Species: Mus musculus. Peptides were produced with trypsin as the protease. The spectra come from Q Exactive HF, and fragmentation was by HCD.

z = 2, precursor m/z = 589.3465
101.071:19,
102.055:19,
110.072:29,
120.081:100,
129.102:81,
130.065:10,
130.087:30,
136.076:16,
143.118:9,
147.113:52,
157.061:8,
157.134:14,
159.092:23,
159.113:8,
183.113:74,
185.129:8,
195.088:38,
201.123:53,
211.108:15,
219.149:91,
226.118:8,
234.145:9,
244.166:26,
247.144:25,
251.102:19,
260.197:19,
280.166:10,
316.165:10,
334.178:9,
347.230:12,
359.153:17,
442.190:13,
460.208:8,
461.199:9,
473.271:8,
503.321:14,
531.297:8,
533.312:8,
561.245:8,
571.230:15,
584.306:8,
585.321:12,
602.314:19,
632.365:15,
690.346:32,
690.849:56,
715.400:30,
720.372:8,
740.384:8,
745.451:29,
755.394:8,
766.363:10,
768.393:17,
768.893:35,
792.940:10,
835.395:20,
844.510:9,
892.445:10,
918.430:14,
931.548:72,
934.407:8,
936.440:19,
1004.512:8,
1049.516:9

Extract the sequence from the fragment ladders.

The neutral mass of the precursor (m/z 589.3465, 2+) is 1176.678 Da.

The y ions, taken from the C-terminus, build up from water plus a proton (19.018):
y1 147.113: +128.095 = K
y2 234.145: +87.032 = S
y3 347.230: +113.085 = L/I
y(n) 503.321: +156.091 = a mass that would fit R, or G + V
y(n) 632.365: +129.044 = E
y(n) 745.451: +113.086 = L/I
y(n) 844.510: +99.059 = V
y(n) 931.548: +87.038 = S
Taking the last y ion from MH+ leaves 246.14 = a mass that would fit F + V

From a start of one proton (1.007), the b ions read from the N-terminal end:
b2 247.144: +246.137 = a mass that would fit F + V
b3 334.178: +87.034 = S

Together the steps give [gap 246.137]SVLE[gap 156.091]LSK, with each open stretch written as its mass. Leu and Ile weigh the same, so both are written L.

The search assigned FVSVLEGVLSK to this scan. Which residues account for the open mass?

The gap of 246.137 is FV, calculated 246.137.
The gap of 156.091 is GV, calculated 156.090.
Calculated mass 1176.675 Da; observed 1176.678 Da.

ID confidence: 0.99
Labelled peaks: 147.11: y1 +K, 234.15: y2 +S, 347.23: y3 +L, 503.32: y5 +GV, 632.37: y6 +E, 745.45: y7 +L, 844.51: y8 +V, 931.55: y9 +S, 247.14: b2 +FV, 334.18: b3 +S, 129.10: y1-H2O, 130.09: y1-NH3, 316.17: b3-H2O, 219.15: a2, 102.06: immonium E, 120.08: immonium F
Apparently also in the isolation window: DYTRALDTLLEQTPK, 3+, precursor 588.64. Ions: 244.17: y2, 473.27: y4, 602.31: y5, 715.40: y6, 720.37: b6, 835.40: b7, 936.44: b8